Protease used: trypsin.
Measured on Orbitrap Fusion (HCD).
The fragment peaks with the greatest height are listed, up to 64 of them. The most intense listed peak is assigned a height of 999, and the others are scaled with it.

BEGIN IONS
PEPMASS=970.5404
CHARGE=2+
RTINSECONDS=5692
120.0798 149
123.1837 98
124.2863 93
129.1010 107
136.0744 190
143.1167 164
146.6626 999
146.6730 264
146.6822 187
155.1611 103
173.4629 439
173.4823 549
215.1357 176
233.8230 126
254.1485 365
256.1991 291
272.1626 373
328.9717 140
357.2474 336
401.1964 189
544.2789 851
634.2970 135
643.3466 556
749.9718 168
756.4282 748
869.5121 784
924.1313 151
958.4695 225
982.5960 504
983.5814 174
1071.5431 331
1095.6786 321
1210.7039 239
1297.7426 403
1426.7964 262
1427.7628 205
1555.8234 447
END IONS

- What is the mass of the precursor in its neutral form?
  1939.066 Da, from (m/z − 1.00728) × 2.

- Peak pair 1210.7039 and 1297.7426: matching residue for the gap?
  gap=87.0387; residue=serine (S); residue mass=87.0320

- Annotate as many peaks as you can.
  544.2789 is y5, 643.3466 is y6 +V, 756.4282 is y7 +L, 869.5121 is y8 +L, 982.5960 is y9 +L, 1095.6786 is y10 +L, 1210.7039 is y11 +D, 1297.7426 is y12 +S, 1426.7964 is y13 +E, 1555.8234 is y14 +E, 215.1357 is b2 +IT, 272.1626 is b3 +G, 958.4695 is b9, 1071.5431 is b10 +L, 254.1485 is b3-H2O, 401.1964 is int(TGIE)

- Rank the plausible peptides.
  ITGIEESDLLLLVGTNPR
Match probability: 99%
Close rivals: none